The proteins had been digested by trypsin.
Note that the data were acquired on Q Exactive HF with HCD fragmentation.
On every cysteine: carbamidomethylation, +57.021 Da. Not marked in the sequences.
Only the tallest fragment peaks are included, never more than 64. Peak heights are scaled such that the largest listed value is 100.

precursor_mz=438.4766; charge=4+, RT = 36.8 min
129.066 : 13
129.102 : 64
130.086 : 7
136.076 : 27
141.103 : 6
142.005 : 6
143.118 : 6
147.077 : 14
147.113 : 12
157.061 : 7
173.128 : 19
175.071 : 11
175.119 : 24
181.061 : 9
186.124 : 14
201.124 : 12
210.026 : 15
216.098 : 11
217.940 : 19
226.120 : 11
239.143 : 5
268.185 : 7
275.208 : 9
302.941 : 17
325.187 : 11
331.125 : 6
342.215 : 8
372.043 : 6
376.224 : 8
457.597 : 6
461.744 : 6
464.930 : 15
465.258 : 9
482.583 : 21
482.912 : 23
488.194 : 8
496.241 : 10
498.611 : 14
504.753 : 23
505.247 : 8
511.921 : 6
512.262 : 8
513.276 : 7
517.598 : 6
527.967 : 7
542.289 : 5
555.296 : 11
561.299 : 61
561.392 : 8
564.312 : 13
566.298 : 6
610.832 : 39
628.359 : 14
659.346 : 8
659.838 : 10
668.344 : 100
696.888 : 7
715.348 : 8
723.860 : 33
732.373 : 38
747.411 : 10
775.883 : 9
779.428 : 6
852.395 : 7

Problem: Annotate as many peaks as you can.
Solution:
147.077,internal-SS-CO
157.061,internal-SS-H2O
173.128,a2
175.071,internal-SS
175.119,y1
201.124,b2
216.098,internal-SQ
239.143,y4^2
331.125,internal-SQD
496.241,y8-NH3^2
504.753,y8^2
517.598,y13^3
561.299,y9^2
564.312,y5
610.832,y10^2
659.346,y11-H2O^2
659.838,y11-NH3^2
668.344,y11^2
723.860,y12-NH3^2
732.373,y12^2
775.883,y13^2
852.395,y7

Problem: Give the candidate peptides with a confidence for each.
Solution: LSSQDVLRCQSSSKR (confidence 99%)

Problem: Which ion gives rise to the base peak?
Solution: The peak at m/z 668.344 comes from y11^2, that is, the last 11 residues (DVLRCQSSSKR), charge 2+.

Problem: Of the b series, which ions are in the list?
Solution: b2.

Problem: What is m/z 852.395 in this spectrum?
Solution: The identity of the m/z 852.395 peak is y7: the last 7 residues (CQSSSKR), charge 1+.